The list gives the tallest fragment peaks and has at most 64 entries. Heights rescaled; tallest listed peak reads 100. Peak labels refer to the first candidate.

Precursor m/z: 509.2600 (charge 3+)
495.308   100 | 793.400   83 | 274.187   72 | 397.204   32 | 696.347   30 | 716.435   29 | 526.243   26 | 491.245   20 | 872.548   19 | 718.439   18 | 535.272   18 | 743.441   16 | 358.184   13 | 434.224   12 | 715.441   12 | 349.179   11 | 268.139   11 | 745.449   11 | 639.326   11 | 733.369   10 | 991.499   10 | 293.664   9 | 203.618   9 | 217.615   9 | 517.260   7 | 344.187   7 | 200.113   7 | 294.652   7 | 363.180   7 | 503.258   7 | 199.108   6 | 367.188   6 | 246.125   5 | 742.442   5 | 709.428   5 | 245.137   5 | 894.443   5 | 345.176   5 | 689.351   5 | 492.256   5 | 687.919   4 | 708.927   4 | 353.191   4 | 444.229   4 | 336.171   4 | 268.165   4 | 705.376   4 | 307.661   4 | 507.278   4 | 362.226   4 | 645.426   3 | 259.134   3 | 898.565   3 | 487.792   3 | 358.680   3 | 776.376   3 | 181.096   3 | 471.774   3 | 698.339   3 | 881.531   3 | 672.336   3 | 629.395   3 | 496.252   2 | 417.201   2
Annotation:
793.400 → y7
397.204 → y7^2+
696.347 → y6
526.243 → y4
535.272 → b4
358.184 → b6-18^2+
434.224 → b3
268.139 → b4^2+
639.326 → y5
733.369 → b6
991.499 → y9
217.615 → b3^2+
517.260 → b4-18
200.113 → b1
363.180 → y3
503.258 → prec-18^3+
199.108 → TP internal
367.188 → b6^2+
894.443 → y8
492.256 → b9-17^2+
444.229 → b8^2+
268.165 → PGI internal
705.376 → a6
307.661 → b5-18^2+
507.278 → a4
259.134 → b4-18^2+
358.680 → b6-17^2+
776.376 → y7-17
181.096 → TP-18 internal
496.252 → y9^2+
417.201 → b3-17
Putative peptide: (carb)-RPHTPTPGIYMGR [99%]
Calculated monoisotopic mass: 1524.7620 Da | Mass error: -2.5 ppm | Explained intensity: 46% | From protein: Transformer-2 protein homolog beta (TRA2B, P62995) | Location: 198-210 | Protein's organism: Homo sapiens

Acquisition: The sample was obtained from Homo sapiens. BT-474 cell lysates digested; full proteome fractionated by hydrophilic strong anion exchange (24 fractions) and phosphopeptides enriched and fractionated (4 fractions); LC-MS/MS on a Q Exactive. Conditions of this sample: strain: BT-474; material: cultured breast cancer cells; extract: full proteome, hydrophilic strong anion exchange fractionation; fraction: 2. The proteins had been digested by trypsin. Fragmentation method: HCD.